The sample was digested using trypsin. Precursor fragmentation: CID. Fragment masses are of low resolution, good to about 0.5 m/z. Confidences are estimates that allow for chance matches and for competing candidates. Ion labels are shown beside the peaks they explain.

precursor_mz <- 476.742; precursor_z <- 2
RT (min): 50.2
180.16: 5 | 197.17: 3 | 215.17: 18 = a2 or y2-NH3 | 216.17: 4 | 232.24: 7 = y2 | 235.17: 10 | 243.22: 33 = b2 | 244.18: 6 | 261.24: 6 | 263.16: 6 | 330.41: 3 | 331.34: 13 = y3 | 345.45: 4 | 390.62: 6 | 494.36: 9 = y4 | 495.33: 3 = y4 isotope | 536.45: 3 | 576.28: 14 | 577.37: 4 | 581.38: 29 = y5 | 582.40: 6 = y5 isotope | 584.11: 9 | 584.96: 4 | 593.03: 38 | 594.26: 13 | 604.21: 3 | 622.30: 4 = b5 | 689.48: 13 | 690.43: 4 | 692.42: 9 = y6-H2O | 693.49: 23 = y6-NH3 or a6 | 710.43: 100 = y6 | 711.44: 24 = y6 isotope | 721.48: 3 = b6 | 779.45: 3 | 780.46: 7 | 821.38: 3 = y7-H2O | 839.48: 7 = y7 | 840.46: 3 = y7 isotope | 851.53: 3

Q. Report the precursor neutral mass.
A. It comes to 951.469 Da, via (m/z − 1.00728) × 2.

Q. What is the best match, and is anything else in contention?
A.
#1 LEESYVGR	0.99

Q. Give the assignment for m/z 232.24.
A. What appears at m/z 232.24 is y2, namely the last 2 residues (GR), charge 1+.

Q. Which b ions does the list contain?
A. b2, b5 and b6.